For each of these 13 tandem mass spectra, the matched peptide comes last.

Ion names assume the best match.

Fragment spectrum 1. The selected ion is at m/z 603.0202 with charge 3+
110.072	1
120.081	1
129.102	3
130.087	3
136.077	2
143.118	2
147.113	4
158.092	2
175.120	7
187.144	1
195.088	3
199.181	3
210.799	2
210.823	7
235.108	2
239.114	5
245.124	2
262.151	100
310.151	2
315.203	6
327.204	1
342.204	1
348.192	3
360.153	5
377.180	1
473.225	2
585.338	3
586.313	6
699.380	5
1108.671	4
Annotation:
315.203 y3
239.114 b2
699.380 b6
147.113 y1
1108.671 y10
129.102 y1-18
130.087 y1-17
310.151 b3
136.077 imm(Y)
110.072 imm(H)
327.204 y6-18^2
Best candidate: THAYLLPLLNKIDPAK
Probability: 90%
Calculated monoisotopic mass: 1806.0404 Da | Explained intensity: 19% | Backbone bonds with an ion: 5 of 15 | Protein match: DEAD-box ATP-dependent RNA helicase CshB (cshB, P54475)

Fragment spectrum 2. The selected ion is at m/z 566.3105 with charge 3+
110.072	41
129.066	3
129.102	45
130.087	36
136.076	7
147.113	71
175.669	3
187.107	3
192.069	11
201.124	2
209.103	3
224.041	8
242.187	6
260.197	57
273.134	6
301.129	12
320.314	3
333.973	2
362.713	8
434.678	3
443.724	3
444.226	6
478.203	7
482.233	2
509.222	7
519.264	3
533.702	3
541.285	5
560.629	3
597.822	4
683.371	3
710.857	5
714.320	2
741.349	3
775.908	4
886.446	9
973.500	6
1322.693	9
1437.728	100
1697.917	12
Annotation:
1437.728 b12
147.113 y1
260.197 y2
129.102 y1-18
130.087 y1-17
1322.693 b11
362.713 b6^2
973.500 y8
242.187 y2-18
710.857 b12-17^2
541.285 b9^2
597.822 b10^2
775.908 b13^2
560.629 precursor-17^3
Best candidate: RGRKPEPEMLQDLK
Probability: 90%
Calculated monoisotopic mass: 1695.9090 Da | Explained intensity: 68% | Backbone bonds with an ion: 6 of 13 | Protein match: Coproporphyrin III ferrochelatase (cpfC, P32396)

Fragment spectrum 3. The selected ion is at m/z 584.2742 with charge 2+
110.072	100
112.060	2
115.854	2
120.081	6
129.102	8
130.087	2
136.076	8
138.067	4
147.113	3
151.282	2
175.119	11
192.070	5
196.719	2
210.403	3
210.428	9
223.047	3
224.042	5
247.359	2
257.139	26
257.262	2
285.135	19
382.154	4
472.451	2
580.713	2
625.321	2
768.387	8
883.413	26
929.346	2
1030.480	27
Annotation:
110.072 imm(H)
1030.480 y8
257.139 a2
883.413 y7
285.135 b2
129.102 y1-18
120.081 imm(F)
147.113 y1
130.087 y1-17
Best candidate: HFATRM[+15.9949]M[+15.9949]NK
Probability: 90%
Calculated monoisotopic mass: 1166.5325 Da | Explained intensity: 73% | Backbone bonds with an ion: 3 of 8 | Protein match: DUF3920 family protein (QL281_22180, A0AAQ3EUU7)

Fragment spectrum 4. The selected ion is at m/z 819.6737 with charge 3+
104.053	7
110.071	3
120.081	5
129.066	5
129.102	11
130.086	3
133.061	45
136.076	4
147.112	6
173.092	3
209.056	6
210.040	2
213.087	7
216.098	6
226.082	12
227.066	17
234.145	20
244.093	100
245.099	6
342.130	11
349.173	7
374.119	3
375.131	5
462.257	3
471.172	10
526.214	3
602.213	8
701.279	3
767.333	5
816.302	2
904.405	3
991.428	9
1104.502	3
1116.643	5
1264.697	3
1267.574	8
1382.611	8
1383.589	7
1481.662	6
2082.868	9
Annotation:
244.093 b2
234.145 y2
227.066 b2-17
226.082 b2-18
129.102 y1-18
342.130 PDE internal
471.172 PDEE internal
2082.868 y17
991.428 y8
602.213 PDEEM internal
1267.574 y10
1382.611 y11
213.087 PD internal
349.173 y3
104.053 imm(M)
147.112 y1
1481.662 y12
216.098 a2
767.333 y6
375.131 b3
136.076 imm(Y)
130.086 y1-17
1104.502 y9
701.279 PDEEMV internal
110.071 imm(H)
374.119 DEE internal
462.257 y4
904.405 y7
Best candidate: DQMPDEEMVDYLSHC[+71.0371]MIDSK
Probability: 90%
Protein match: Uncharacterized oxidoreductase YuxG (yuxG, P40747)

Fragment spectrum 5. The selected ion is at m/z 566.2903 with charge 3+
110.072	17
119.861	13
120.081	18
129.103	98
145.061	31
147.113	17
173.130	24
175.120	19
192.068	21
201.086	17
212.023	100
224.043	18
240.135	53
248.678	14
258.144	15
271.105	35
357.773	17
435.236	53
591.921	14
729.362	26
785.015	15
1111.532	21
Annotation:
435.236 y3
240.135 b3-18
145.061 b2
1111.532 y9
175.120 y1
258.144 b3
Best candidate: GSLAEKPSYETVPYR
Probability: 90%
Calculated monoisotopic mass: 1695.8468 Da | Explained intensity: 29% | Backbone bonds with an ion: 5 of 14 | Protein match: AB hydrolase superfamily protein YfhM (yfhM, O31581)

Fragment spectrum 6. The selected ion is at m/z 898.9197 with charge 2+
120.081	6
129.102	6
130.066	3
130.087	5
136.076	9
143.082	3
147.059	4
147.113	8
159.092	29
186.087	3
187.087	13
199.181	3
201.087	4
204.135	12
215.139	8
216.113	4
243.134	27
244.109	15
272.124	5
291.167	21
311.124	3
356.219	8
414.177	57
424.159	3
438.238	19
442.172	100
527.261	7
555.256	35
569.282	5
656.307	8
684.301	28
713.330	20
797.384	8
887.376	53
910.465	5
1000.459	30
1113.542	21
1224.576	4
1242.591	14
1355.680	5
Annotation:
442.172 b4
414.177 a4
887.376 y8
555.256 b5
1000.459 y9
159.092 imm(W)
684.301 b6
243.134 LE internal
1113.542 y10
291.167 y3
713.330 y7
438.238 y4
244.109 GW internal
1242.591 y11
204.135 y2
797.384 b7
656.307 y6
356.219 LEL internal
147.113 y1
215.139 LE-28 internal
527.261 a5
120.081 imm(F)
129.102 y1-18
1355.680 y12
130.087 y1-17
569.282 y5
910.465 b8
216.113 GW-28 internal
1224.576 y11-18
424.159 b4-18
Best candidate: [-17.0265]-QSGWLELIC[+71.0371]GSMFSGK
Probability: 90%
Protein match: Thymidine kinase (tdk, Q03221)

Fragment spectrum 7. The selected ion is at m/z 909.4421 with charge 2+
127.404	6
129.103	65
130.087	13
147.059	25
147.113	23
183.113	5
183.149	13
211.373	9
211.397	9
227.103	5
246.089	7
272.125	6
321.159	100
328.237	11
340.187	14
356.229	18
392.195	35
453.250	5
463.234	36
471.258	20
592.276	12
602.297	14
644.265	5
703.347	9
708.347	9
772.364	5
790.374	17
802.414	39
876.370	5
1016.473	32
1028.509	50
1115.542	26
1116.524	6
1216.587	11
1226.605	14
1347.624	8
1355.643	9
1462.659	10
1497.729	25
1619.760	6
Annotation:
321.159 y2
129.103 y1-18
1028.509 y9
802.414 y7
463.234 y4
392.195 y3
1016.473 b10
1115.542 y10
1497.729 b15
147.113 y1
471.258 b5
356.229 b4
790.374 b8
340.187 EPI internal
1226.605 b12
602.297 b6
130.087 y1-17
592.276 y5
328.237 a4
1216.587 y11
1462.659 y13
703.347 b7
1355.643 b13
1347.624 y12
246.089 AC[+71.0371] internal
272.125 GVD internal
772.364 b8-18
227.103 PE internal
183.113 b2-17
453.250 b5-18
Best candidate: KAGVDMTSPEPIEAAC[+71.0371]K
Probability: 90%
Protein match: Oligopeptidase PepF (pepF, O31605)

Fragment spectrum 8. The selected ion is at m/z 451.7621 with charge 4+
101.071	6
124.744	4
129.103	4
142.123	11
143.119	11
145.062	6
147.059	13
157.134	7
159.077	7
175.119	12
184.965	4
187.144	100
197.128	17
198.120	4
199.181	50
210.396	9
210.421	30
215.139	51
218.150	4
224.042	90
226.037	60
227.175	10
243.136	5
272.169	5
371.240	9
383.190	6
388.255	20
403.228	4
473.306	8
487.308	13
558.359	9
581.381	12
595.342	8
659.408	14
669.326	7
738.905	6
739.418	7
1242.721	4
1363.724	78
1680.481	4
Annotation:
1363.724 y11
199.181 a2
487.308 y8^2
175.119 y1
581.381 y5
227.175 b2
371.240 y3
595.342 y10^2
738.905 y12^2
272.169 y2
Best candidate: ILTIC[+71.0371]SEHRVPIVPR
Probability: 90%
Protein match: Glycolate oxidase subunit GlcD (glcD, P94535)

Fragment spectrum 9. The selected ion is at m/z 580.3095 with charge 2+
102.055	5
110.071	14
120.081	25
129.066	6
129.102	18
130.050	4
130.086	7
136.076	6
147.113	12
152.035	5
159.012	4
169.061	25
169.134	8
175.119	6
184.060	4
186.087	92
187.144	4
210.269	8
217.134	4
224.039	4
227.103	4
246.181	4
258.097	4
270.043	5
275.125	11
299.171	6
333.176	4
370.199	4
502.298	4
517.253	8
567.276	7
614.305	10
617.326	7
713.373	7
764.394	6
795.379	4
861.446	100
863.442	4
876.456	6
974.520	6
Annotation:
861.446 y7
186.087 b2
120.081 imm(F)
169.061 b2-17
617.326 y5
175.119 y1
764.394 y6
299.171 b3
102.055 imm(E)
502.298 y4
Best candidate: GQIPFDEVVR
Probability: 99%
Calculated monoisotopic mass: 1158.6033 Da | Explained intensity: 59% | Backbone bonds with an ion: 6 of 9 | Protein match: NAD-dependent malic enzyme 2 (maeA, P45868)

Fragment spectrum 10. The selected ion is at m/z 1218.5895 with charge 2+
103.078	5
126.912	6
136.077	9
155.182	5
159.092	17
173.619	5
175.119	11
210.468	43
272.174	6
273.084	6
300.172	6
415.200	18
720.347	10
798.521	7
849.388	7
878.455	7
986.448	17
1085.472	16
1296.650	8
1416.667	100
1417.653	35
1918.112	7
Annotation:
1416.667 y12
415.200 b3
159.092 imm(W)
986.448 y8
175.119 y1
720.347 y6
136.077 imm(Y)
849.388 y7
300.172 b2
272.174 a2
Best candidate: WLDLYESLPSFVHESQAMQR
Probability: 90%
Calculated monoisotopic mass: 2435.1580 Da | Explained intensity: 57% | Backbone bonds with an ion: 7 of 19 | Protein match: Probable ATP-dependent helicase YpvA (ypvA, P50831)

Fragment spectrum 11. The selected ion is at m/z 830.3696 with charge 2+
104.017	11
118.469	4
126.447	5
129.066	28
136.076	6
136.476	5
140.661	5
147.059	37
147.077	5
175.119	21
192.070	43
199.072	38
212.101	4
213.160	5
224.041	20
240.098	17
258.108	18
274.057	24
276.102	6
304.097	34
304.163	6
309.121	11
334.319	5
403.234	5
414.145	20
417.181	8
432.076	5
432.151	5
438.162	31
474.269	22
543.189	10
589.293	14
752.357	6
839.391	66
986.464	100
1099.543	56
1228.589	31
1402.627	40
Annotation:
986.464 y8
839.391 y7
1099.543 y9
1402.627 y11
304.097 C[+71.0371]E internal
1228.589 y10
474.269 y4
175.119 y1
414.145 b3-18
258.108 b2
240.098 b2-18
589.293 y5
543.189 b4-18
417.181 C[+71.0371]EL internal
752.357 y6
304.163 y2
276.102 C[+71.0371]E-28 internal
136.076 imm(Y)
432.151 b3
403.234 y3
Best candidate: EQC[+71.0371]ELFSYDAVER
Probability: 90%
Protein match: ATP-dependent helicase/deoxyribonuclease subunit B (addB, P23477)

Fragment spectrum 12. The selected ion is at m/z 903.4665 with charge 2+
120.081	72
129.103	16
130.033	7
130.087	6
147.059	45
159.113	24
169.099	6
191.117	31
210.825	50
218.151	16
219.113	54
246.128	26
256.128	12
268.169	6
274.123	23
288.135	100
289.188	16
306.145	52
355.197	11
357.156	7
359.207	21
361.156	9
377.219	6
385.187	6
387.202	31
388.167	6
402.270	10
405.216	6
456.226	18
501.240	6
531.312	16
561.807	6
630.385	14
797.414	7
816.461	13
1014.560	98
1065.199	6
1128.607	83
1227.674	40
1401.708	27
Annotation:
288.135 b3-18
1014.560 y9
1128.607 y10
120.081 imm(F)
219.113 b2
306.145 b3
1227.674 y11
387.202 b4-18
191.117 a2
1401.708 y12
246.128 VC[+71.0371]-28 internal
274.123 VC[+71.0371] internal
289.188 y3
531.312 y5
218.151 y2
129.103 y1-18
630.385 y6
816.461 y7
402.270 y4
361.156 SVC[+71.0371] internal
377.219 a4
385.187 PTW internal
388.167 C[+71.0371]VN internal
405.216 b4
130.087 y1-17
Best candidate: FASVC[+71.0371]VNPTWVELAAK
Probability: 90%
Protein match: Deoxyribose-phosphate aldolase (deoC, P39121)

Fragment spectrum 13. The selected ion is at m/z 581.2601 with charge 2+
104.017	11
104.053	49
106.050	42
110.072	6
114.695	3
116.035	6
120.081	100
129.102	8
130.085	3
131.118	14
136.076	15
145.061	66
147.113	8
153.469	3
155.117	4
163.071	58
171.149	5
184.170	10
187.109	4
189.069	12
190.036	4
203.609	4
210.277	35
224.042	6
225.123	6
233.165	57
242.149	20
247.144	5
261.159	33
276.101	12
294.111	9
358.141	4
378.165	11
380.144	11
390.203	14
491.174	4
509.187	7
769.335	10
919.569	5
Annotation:
120.081 imm(F)
145.061 y2-18
163.071 y2
233.165 a2
104.053 imm(M)
106.050 y1
261.159 b2
136.076 imm(Y)
390.203 b3
276.101 y3-18
189.069 MG internal
380.144 TYD internal
378.165 YDV internal
769.335 b6
294.111 y3
509.187 ETYD internal
Best candidate: FLETYDVMGS
Probability: 99%
Calculated monoisotopic mass: 1160.5060 Da | Explained intensity: 74% | Backbone bonds with an ion: 6 of 9 | Protein match: Biotin carboxylase 1 (accC1, P49787)

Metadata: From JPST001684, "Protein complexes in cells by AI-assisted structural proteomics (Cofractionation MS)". The origin of the sample is Bacillus subtilis subsp. subtilis str. 168. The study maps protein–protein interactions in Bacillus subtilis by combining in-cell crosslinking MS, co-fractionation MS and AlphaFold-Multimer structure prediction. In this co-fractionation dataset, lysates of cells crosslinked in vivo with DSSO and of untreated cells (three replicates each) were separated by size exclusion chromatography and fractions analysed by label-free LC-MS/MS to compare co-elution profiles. Proteins were subjected to digestion with trypsin. Acquisition was done on Q Exactive.